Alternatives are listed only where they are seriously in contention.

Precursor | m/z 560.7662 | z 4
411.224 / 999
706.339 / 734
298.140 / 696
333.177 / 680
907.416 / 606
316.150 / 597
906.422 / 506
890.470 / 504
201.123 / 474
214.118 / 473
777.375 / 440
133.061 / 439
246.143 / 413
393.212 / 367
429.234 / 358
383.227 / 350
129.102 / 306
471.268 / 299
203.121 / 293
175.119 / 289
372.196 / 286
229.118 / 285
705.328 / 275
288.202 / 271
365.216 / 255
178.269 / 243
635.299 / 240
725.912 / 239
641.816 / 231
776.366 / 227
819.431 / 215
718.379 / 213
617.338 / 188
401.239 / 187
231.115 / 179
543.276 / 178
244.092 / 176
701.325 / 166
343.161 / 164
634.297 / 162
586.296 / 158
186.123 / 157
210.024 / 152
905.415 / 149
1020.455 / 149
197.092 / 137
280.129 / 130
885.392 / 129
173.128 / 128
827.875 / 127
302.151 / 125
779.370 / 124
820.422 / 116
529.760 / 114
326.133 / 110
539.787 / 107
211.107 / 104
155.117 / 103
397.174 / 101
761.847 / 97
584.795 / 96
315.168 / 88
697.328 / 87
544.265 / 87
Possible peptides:
* RSAGVDDQENWHEGKENIR (prob. 99%)
PTMs: none; Monoisotopic mass: 2239.0366 Da; Matched intensity: 17%; Backbone bonds with an ion: 9 of 18; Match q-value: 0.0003; Stretches of unproven order: R1-G4, W11-N17
Peak identities: 175.12 is y_1 | 288.20 is y_2 | 584.80 is y_9²⁺ | 641.82 is y_10²⁺ | 706.34 is y_11²⁺ | 827.88 is y_13²⁺ | 885.39 is y_14²⁺ | 372.20 is b_4 | 471.27 is b_5 | 586.30 is b_6 | 701.33 is b_7 | 697.33 is y_11-H2O²⁺ | 761.85 is y_12-NH3²⁺
Likely interfering peptide: VNEAAC[+57.0215]DIAR (2+, m/z 559.77): 214.12 is b_2 | 343.16 is b_3 | 634.30 is y_5 | 776.37 is y_7 | 905.42 is y_8

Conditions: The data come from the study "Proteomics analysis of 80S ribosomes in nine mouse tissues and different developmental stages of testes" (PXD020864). Organism: Mus musculus. Digestion was done with trypsin. Which instrument and fragmentation? Orbitrap Fusion Lumos and HCD.